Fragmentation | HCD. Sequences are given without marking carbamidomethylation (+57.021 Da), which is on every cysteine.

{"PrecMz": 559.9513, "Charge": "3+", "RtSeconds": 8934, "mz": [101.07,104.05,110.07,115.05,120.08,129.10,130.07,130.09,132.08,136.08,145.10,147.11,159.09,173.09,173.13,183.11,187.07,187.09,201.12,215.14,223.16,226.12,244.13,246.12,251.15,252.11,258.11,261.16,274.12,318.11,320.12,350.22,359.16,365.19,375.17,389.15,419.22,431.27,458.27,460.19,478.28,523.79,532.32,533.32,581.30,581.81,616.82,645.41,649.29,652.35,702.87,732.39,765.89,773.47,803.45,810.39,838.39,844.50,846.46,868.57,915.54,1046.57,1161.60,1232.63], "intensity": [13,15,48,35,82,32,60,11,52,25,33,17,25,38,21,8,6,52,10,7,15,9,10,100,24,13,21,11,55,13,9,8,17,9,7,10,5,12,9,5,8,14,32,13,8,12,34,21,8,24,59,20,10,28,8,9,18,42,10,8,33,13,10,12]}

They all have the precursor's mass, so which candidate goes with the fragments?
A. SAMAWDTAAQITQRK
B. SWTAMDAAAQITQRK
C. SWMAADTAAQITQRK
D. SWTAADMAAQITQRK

Answer D: SWTAADMAAQITQRK. The b and y ions that match come to 8 for A, 14 for B, 10 for C and 18 for D.

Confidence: 99%
Peaks accounted for:
mz,ion
246.12,a2
702.87,y13(2+)
274.12,b2
844.50,y7
173.09,int(TA)
616.82,y11(2+)
145.10,int(TA-CO)
915.54,y8
129.10,y1-H2O
532.32,y4
773.47,y6
159.09,Imm-W
652.35,y12(2+)
258.11,int(AAD)
645.41,y5
359.16,int(TAAD)
147.11,y1
104.05,Imm-M
523.79,y9(2+)
318.11,int(ADM)
1046.57,y9
101.07,Imm-Q
1232.63,y11
431.27,y3
130.09,y1-NH3
244.13,int(TAA)
1161.60,y10
389.15,int(AADM)
226.12,int(TAA-H2O)
458.27,y8(2+)
581.30,y10(2+)
375.17,b3
215.14,int(IT)
187.07,int(AD)